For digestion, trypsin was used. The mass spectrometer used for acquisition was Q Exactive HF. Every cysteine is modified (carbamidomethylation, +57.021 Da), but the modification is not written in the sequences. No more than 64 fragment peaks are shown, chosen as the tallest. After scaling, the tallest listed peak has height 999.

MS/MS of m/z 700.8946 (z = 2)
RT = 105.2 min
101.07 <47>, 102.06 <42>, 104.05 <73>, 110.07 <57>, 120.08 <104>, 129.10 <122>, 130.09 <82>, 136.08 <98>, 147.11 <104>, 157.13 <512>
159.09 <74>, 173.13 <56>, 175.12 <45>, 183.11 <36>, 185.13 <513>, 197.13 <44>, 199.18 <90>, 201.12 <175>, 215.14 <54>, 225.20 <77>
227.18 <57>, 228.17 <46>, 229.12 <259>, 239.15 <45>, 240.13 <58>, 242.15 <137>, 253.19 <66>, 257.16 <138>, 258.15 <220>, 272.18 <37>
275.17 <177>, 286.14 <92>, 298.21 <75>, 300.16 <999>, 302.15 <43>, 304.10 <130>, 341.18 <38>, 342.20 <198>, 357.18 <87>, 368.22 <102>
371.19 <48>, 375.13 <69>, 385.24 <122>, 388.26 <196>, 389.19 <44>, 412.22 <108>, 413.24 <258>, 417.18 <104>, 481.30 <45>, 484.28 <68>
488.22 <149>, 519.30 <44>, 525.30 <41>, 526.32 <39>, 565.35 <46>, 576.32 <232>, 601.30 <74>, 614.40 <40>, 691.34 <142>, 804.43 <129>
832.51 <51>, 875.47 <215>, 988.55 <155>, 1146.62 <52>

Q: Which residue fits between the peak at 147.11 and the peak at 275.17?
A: The peaks are 128.06 apart, matching glutamine (Q) with residue mass 128.06.

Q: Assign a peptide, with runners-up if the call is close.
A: ALDLLALDGMIQK (confident)

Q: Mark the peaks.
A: 147.11 y1 | 275.17 y2 | 388.26 y3 | 519.30 y4 | 576.32 y5 | 691.34 y6 | 804.43 y7 | 875.47 y8 | 988.55 y9 | 185.13 b2 | 300.16 b3 | 413.24 b4 | 526.32 b5 | 129.10 y1-H2O | 130.09 y1-NH3 | 257.16 y2-H2O | 258.15 y2-NH3 | 157.13 a2 | 385.24 a4 | 199.18 LL-CO internal | 201.12 LD-CO internal | 227.18 LL internal | 229.12 LD internal | 242.15 IQ internal | 286.14 LDG internal | 298.21 LLA internal | 302.15 GMI internal | 304.10 DGM internal | 342.20 LDL internal | 357.18 ALDG internal | 417.18 LDGM internal | 101.07 imm(Q) | 104.05 imm(M)